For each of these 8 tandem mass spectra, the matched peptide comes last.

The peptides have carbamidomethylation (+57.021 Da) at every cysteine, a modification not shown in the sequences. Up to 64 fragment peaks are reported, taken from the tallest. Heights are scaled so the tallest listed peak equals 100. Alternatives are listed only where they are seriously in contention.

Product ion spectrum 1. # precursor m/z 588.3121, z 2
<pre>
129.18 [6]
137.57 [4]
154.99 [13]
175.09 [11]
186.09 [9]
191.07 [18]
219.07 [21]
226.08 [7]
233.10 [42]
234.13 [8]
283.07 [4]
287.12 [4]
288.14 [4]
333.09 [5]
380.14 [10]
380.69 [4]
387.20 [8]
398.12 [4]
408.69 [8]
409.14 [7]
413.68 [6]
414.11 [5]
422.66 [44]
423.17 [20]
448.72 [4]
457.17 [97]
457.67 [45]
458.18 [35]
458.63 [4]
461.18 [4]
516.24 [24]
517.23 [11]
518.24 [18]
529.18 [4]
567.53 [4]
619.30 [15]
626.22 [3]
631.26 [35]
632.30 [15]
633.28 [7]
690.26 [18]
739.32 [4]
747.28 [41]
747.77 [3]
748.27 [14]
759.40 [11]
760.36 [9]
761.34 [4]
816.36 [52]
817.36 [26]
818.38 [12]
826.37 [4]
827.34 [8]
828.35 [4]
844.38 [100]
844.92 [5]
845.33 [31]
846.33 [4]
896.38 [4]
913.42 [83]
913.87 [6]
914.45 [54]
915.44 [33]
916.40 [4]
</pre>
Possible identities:
1) AFIPGATGQTGR [very strong]
Labelled peaks:
844.38,y9
422.66,y9^2
747.28,y8
219.07,b2
690.26,y7
518.24,y5
191.07,a2
619.30,y6
175.09,y1
827.34,y9-NH3
333.09,y3
461.18,y4
828.35,y9-NH3 M+1

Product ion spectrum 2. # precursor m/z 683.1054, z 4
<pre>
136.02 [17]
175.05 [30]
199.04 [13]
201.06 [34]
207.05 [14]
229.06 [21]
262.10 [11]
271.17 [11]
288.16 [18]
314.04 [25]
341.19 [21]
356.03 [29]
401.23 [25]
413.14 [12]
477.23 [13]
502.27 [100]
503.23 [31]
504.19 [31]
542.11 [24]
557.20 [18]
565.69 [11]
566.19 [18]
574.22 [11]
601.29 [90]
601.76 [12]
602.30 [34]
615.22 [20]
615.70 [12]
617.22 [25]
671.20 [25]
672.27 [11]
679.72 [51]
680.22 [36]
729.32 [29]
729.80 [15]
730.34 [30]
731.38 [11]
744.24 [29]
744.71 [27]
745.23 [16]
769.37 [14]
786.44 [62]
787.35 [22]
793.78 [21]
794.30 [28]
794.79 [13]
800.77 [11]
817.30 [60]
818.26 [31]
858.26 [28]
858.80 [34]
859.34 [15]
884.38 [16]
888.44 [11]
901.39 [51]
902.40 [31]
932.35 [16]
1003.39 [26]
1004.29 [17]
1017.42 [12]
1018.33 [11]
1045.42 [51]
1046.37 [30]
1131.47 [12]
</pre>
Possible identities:
1) DLPDKPEHIPTDVEELDGQVTLLR [very strong]
Labelled peaks:
502.27,y4
601.29,y5
786.44,y7
679.72,b12^2
1045.42,b9
901.39,y8
201.06,a2
858.80,b15^2
503.23,y4 M+1
902.40,y8 M+1
175.05,y1
1046.37,b9 M+1
744.24,y13^2
729.32,y6
401.23,y3
787.35,y7 M+1
229.06,b2
793.78,b14^2
288.16,y2
884.38,y8-NH3
932.35,b8
729.80,b13^2
769.37,y7-NH3
1017.42,a9
413.14,a4

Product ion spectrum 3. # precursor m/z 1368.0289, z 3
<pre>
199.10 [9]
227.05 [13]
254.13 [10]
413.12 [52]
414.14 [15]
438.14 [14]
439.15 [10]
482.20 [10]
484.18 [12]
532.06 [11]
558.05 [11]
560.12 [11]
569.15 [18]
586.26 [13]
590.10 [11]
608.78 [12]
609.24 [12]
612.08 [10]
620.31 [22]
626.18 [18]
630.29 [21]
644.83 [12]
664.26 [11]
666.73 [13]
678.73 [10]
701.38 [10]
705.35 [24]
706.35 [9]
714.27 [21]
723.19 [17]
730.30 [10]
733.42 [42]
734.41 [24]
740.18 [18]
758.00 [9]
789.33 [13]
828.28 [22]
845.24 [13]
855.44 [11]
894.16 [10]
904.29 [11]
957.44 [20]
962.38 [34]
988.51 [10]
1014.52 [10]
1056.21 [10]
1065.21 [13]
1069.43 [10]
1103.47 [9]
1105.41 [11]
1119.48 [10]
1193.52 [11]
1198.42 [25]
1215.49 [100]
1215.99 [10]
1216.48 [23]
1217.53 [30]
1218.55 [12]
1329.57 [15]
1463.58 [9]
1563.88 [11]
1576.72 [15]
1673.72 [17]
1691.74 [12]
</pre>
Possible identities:
1) LLANAHLPGTDLTGAMLPEADFYQAYLPGVNFAGANLQK [strong]
Labelled peaks:
1215.49,y12
733.42,b7
962.38,y9
705.35,a7
734.41,b7 M+1
620.31,b6
630.29,y6
1329.57,y24^2
1576.72,b16
789.33,b16^2
227.05,b2
484.18,y4-H2O
609.24,b12^2
988.51,b10
894.16,b18^2
701.38,y7
1103.47,b11
199.10,a2

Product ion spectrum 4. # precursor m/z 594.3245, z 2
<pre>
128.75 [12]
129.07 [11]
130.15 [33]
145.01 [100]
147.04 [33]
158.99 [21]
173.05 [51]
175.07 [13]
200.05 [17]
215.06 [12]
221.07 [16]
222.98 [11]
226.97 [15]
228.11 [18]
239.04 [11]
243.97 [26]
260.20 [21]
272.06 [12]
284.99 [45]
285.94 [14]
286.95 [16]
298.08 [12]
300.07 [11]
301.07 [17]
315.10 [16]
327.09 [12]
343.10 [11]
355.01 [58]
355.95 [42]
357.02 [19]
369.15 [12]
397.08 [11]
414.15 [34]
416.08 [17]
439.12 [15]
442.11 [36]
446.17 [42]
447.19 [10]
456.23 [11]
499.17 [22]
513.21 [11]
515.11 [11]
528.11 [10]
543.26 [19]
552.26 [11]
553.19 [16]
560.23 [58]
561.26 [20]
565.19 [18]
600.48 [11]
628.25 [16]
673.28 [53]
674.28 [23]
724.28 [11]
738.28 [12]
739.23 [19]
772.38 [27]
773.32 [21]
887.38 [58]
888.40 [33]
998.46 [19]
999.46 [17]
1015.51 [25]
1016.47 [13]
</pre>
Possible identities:
1) TAQDVLNWIK [very strong]
Labelled peaks:
145.01,a2
560.23,y4
887.38,y7
673.28,y5
173.05,b2
446.17,y3
888.40,y7 M+1
147.04,y1
772.38,y6
1015.51,y8
674.28,y5 M+1
158.99,immonium W
260.20,y2
561.26,y4 M+1
998.46,y8-NH3
543.26,y4-NH3
301.07,b3
416.08,b4
628.25,b6
1016.47,y8 M+1
515.11,b5
129.07,y1-H2O
724.28,b7-H2O
447.19,y3 M+1

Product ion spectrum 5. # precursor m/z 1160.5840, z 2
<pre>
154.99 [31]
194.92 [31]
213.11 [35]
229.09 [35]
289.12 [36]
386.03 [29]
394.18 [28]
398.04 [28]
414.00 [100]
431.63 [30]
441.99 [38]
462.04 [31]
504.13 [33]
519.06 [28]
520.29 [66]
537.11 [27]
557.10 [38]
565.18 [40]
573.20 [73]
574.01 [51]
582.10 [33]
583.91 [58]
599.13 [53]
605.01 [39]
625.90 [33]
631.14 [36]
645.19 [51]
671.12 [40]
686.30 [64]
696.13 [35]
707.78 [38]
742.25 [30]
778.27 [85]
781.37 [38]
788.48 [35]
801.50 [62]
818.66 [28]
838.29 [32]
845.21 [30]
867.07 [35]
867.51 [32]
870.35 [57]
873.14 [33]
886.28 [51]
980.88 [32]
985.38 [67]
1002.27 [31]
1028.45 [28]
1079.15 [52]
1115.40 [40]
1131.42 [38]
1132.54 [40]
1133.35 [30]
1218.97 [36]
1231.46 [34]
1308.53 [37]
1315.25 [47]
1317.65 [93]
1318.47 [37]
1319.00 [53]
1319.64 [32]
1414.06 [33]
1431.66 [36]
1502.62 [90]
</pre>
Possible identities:
1) LDNPDYTALSVMNSILNGLGGR [strong]
Labelled peaks:
1317.65,y13
573.20,y6
985.38,b9-H2O
686.30,y7
886.28,y9
781.37,y8-H2O
1131.42,y11
1318.47,y13 M+1
289.12,y3
229.09,b2
742.25,y15-H2O^2
537.11,b5-H2O

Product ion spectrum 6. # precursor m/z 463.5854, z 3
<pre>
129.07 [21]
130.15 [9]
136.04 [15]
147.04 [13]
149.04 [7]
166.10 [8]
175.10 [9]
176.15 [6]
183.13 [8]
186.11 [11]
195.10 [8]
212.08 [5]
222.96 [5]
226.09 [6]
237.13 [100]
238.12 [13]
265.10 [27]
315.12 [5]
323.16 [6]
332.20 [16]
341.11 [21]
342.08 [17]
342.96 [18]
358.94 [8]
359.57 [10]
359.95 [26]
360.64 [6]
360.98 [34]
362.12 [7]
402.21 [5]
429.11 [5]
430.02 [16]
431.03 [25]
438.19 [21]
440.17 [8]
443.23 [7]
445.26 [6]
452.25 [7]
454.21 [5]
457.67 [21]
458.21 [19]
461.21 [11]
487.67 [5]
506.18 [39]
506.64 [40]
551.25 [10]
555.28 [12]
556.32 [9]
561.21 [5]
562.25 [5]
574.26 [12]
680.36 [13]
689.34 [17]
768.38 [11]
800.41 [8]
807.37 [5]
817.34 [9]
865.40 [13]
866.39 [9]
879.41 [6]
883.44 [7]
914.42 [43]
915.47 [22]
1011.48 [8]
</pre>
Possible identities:
1) TYLPPQDIEGKK [very strong]
Labelled peaks:
237.13,a2
914.42,y8
506.64,y9^2
265.10,b2
915.47,y8 M+1
129.07,y1-H2O
689.34,y6
332.20,y3
430.02,y11^3
136.04,immonium Y
147.04,y1
574.26,y5
461.21,y4
817.34,y7
1011.48,y9
800.41,y7-NH3
443.23,y4-H2O
315.12,y3-NH3

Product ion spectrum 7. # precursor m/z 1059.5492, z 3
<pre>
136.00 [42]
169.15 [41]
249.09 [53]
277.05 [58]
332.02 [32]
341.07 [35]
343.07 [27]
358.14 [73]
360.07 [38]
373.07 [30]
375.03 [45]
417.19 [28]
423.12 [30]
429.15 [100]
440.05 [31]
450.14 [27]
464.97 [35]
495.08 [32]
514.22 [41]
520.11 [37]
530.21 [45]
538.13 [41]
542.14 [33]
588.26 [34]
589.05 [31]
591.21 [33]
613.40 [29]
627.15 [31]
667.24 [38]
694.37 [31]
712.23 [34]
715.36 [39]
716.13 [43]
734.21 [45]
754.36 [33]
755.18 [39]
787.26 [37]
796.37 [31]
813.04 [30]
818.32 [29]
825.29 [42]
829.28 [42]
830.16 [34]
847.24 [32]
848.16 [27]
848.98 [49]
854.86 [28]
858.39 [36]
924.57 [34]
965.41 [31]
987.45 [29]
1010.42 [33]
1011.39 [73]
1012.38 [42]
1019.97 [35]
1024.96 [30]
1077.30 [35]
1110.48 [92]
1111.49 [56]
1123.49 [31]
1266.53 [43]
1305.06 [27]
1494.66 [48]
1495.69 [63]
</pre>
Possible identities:
1) IYSGDDYLTLPLM(ox)AIGGNGVVSVASHLVGNK [strong]
Labelled peaks:
1110.48,y11
1011.39,y10
277.05,b2
1111.49,y11 M+1
249.09,a2
1494.66,y16
530.21,y5
1266.53,y13
1012.38,y10 M+1
136.00,immonium Y
825.29,y8
667.24,y6
754.36,y7
1024.96,b20-H2O^2
417.19,y4

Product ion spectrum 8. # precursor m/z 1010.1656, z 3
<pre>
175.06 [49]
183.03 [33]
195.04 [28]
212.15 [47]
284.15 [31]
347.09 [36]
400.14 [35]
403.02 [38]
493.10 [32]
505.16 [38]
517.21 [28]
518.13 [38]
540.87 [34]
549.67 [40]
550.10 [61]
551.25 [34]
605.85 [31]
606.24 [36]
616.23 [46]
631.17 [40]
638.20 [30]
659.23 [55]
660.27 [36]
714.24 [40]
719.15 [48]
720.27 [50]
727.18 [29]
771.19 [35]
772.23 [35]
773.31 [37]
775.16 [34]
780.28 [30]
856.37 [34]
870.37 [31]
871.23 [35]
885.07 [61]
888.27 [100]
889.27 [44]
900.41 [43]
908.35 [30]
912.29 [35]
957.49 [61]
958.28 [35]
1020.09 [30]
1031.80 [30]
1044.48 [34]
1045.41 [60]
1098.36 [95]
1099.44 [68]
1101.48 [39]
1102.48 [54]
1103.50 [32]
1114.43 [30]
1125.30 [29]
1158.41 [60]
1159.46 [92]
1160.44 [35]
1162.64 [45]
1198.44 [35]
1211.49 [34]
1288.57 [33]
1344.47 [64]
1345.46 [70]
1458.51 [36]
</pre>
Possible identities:
1) EM(ox)FHLDVPIICTVIGEGGSGGALGVGVGDR [very strong]
Labelled peaks:
888.27,b7
1098.36,b9
1099.44,b9 M+1
1344.47,y16
957.49,y11
1158.41,y14
659.23,y7
175.06,y1
889.27,b7 M+1
900.41,y10
549.67,b9^2
1101.48,y13
606.24,b10^2
347.09,y3
772.23,y8
771.19,b6-H2O
871.23,b15^2
1044.48,y12
1211.49,b10
493.10,b8^2

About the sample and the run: Sample from Trichodesmium erythraeum IMS101. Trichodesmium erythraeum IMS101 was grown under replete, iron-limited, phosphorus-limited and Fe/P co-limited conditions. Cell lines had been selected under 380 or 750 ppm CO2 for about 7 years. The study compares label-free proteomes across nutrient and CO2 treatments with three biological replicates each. Recorded for this sample: strain: IMS101. Digest: trypsin. Instrument = Orbitrap Fusion. MS2 resolution: low (0.5 m/z tolerance).